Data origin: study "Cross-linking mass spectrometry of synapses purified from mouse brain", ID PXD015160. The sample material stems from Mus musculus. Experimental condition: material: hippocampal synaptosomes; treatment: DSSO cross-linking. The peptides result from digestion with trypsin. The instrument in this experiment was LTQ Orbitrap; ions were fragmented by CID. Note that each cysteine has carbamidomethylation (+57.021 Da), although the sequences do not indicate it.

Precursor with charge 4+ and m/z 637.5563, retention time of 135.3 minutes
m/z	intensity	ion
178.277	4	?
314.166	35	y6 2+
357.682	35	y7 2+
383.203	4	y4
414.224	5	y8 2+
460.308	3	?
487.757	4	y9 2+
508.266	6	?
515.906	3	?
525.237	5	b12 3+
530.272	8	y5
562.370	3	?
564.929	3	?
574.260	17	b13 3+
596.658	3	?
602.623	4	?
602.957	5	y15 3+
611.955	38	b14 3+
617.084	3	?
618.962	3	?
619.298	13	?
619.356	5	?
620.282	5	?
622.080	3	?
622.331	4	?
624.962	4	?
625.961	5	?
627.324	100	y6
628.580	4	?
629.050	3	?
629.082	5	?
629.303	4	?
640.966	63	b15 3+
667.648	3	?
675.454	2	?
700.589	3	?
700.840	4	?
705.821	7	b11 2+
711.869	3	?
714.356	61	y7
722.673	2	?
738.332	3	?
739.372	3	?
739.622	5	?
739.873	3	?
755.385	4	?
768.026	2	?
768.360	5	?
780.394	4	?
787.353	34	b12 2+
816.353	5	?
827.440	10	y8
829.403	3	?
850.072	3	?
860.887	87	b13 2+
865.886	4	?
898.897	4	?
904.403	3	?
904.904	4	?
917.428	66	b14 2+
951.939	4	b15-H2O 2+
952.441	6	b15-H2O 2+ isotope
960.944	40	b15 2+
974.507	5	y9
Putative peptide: NIQDNRVHCCLYFISPFGHGL (prob. 90%)
Molecular formula: C113H167N33O31S2
Precursor mass error: +0.5 ppm
Explained intensity: 80%
Bonds covered: 8 of 20
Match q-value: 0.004
Stretches of unproven order: N1-R6, V7-L11, G18-L21